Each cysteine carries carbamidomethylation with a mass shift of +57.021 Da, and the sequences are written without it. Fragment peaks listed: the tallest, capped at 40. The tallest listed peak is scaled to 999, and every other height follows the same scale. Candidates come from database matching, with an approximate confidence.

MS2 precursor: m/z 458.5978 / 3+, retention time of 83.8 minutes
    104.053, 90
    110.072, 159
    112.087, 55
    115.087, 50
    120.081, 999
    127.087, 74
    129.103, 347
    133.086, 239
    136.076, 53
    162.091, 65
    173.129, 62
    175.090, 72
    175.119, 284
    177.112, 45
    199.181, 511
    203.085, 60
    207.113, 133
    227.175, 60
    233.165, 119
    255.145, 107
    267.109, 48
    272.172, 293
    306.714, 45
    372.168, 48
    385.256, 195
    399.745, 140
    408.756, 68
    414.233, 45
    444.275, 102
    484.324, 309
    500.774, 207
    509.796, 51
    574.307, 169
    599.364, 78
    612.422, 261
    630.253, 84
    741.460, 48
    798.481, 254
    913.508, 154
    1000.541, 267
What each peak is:
175.119	y(1)
272.172	y(2)
385.256	y(3)
484.324	y(4)
612.422	y(5)
306.714	y(5)^2
741.460	y(6)
798.481	y(7)
399.745	y(7)^2
913.508	y(8)
1000.541	y(9)
500.774	y(9)^2
574.307	y(10)^2
227.175	b(2)
255.145	y(2)-NH3
199.181	a(2)
414.233	internal-GEKV
112.087	immonium R-NH3
120.081	immonium F
Suggested sequence: LLFSDGEKVIPR
Confidence: 0.99
Could also be: none close
Elemental formula: C63H104N16O18; Precursor error: +0.1 ppm; Bonds covered: 10 of 11; Source protein: Deoxynucleotidyltransferase terminal-interacting protein 1 (DNTTIP1, Q9H147); Location: 127-138; Protein's organism: Homo sapiens; Measured neutral mass: 1372.772 Da; Residues the ladder does not order: none

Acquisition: In terms of species, the sample is from Homo sapiens. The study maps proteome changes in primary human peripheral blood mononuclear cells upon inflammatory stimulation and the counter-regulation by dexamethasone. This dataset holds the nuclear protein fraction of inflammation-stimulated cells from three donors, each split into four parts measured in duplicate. Recorded for this sample: material: peripheral blood mononuclear cells; treatment: inflammatory stimulation; extract: nuclear proteins; method: Q Exactive LC-MS/MS. Cleavage enzyme: trypsin. The fragments were produced by HCD.